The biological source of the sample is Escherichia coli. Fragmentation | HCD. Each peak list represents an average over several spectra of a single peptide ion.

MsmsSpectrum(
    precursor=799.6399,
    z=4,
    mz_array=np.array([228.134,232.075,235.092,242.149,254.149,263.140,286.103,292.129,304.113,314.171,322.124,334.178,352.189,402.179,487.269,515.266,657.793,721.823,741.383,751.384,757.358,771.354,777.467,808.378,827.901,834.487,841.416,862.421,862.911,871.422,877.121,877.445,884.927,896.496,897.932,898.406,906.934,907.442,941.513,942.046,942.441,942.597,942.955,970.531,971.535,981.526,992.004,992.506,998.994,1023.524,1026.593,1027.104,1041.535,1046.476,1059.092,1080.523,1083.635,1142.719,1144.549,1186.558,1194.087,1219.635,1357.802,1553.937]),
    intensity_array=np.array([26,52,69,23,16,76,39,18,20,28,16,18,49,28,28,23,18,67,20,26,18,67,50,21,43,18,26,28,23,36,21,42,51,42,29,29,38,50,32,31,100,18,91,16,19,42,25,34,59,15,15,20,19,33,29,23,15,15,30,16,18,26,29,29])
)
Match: LAEYKYYDMHQVISAALYQVKN[+0.9840]IMSTD
Confidence: highly likely
PTMs: deamidation on N22
Chemical formula: C144H219N33O45S2
Source protein: UDP-galactopyranose mutase (glf, P37747)
Residues the ladder does not order: L1-E3, Y4-D8, M9-H10, K21-M24, T26-D27
Peaks accounted for: 228.134 [int(QV)], 235.092 [y2], 292.129 [int(YQ)], 304.113 [y3-H2O], 314.171 [b3], 322.124 [y3], 657.793 [b10^2], 721.823 [b11^2], 771.354 [b12^2], 827.901 [b13^2], 862.421 [b14-H2O^2], 862.911 [b14-NH3^2], 871.422 [b14^2], 877.445 [y16^2], 897.932 [b15-H2O^2], 906.934 [b15^2], 907.442 [b15^2 13C], 942.441 [b16^2], 942.955 [b16^2 13C], 998.994 [b17^2], 1046.476 [b8], 1080.523 [b18^2], 1144.549 [b19^2], 1194.087 [b20^2]